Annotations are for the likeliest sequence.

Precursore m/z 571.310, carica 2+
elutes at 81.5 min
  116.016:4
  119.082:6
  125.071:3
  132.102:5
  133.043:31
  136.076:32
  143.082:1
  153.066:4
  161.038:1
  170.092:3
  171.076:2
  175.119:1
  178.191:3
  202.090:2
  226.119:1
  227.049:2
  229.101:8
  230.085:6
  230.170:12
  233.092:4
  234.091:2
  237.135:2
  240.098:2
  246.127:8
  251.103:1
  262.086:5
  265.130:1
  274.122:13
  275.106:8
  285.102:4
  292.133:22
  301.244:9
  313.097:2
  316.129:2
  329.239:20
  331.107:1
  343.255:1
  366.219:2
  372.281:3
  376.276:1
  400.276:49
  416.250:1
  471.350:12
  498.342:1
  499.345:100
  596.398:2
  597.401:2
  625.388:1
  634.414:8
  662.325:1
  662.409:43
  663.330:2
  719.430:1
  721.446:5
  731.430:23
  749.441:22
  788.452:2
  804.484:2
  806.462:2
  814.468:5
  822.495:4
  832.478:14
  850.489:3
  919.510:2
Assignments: 499.35 is b3; 400.28 is b2; 662.41 is b4; 136.08 is Imm-Y; 133.04 is Imm-C(cam); 731.43 is b5-18; 749.44 is b5; 292.13 is y2; 329.24 is b1; 832.48 is b6-18; 274.12 is y2-18; 230.17 is tag ion; 471.35 is a3; 301.24 is a1; 634.41 is a4; 132.10 is y1; 262.09 is internal TC[Carbamidomethyl]; 721.45 is a5; 822.50 is a6; 233.09 is internal YS-18; 850.49 is b6; 372.28 is a2; 234.09 is internal TC[Carbamidomethyl]-28; 251.10 is internal YS
Interpretation: [TMT6plex]-VAVYSTC[Carbamidomethyl]L (prob. 99%)
Modified residues: a TMT 6/10/11-plex tag on the N-terminus and carbamidomethylation on C7
Monoisotopic mass: 1140.6052 Da
Cleavages seen: 7 of 7
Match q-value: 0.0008
Taxon: Homo sapiens
Residues whose order the peaks leave open: none

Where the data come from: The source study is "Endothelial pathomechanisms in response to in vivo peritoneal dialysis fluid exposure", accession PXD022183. The sample was sourced from Homo sapiens. Micro-dissected arteriolar rings lysed in urea/thiourea/CHAPS buffer, FASP tryptic digestion, TMT 10-plex labelling, pooled, high-pH reverse-phase offline fractionation, low-pH nano-LC-MS/MS with data-dependent top-15 HCD on Orbitrap. Digestion enzyme: trypsin. Instrument: Q Exactive; fragmentation: HCD.